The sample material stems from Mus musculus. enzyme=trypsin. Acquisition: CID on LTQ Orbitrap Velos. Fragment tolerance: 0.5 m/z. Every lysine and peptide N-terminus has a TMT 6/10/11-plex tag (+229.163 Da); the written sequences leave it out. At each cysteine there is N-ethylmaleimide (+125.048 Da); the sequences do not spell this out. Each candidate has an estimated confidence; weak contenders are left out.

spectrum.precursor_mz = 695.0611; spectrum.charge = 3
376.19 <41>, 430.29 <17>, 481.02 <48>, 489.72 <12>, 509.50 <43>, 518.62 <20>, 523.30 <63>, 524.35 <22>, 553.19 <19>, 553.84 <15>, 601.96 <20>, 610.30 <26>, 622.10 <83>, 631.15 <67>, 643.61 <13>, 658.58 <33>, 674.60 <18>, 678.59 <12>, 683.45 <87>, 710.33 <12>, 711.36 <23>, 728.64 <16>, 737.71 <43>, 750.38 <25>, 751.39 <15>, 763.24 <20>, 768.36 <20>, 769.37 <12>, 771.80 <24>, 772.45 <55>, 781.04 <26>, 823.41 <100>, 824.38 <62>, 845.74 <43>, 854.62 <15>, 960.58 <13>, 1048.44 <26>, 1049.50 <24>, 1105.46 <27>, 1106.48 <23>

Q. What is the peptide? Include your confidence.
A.
1) FGFELPQGPLGTSFK - very strong, 99%

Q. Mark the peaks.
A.
376.19,y_1
489.72,y_7^2+
518.62,y_8^2+
523.30,y_2
524.35,y_2 M+1
553.19,b_8^2+ or a_3
601.96,b_9^2+
610.30,y_3
631.15,y_10^2+
658.58,b_10^2+
710.33,b_4
711.36,y_4
737.71,b_12^2+
750.38,y_5-H2O
768.36,y_5
769.37,y_5 M+1
771.80,b_13-H2O^2+
781.04,b_13^2+
823.41,b_5
824.38,b_5 M+1
854.62,b_14^2+
1048.44,b_7
1105.46,b_8
1106.48,b_8 M+1